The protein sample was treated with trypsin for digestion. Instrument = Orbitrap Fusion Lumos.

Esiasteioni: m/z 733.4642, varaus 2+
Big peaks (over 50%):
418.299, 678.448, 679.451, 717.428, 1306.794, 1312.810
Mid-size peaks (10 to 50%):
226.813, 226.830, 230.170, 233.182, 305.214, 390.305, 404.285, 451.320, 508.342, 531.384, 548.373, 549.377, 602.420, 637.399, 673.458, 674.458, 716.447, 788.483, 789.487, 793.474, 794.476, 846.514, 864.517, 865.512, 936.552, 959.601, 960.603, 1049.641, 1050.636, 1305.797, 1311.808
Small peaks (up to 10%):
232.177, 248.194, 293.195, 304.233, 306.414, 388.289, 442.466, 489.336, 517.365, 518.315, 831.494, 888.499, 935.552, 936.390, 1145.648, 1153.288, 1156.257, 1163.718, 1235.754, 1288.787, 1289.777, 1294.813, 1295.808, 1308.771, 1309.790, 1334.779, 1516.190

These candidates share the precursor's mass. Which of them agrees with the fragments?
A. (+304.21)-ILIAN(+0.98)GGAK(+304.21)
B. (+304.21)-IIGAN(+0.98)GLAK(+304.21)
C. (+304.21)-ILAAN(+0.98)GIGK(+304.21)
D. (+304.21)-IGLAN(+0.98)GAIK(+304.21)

(+304.21)-ILAAN(+0.98)GIGK(+304.21), candidate C. Compare the matched b and y ions: 4 for A, 5 for B, 11 for C and 3 for D.

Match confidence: 99%
Peak assignments:
- intact tag, 305.21
- a1+, 390.31
- b1+, 418.30
- y1+, 451.32
- y2+, 508.34
- b2+, 531.38
- b3+, 602.42
- b4+, 673.46
- y4+, 678.45
- b5+, 788.48
- y5+, 793.47
- y6+, 864.52
- y7+, 935.55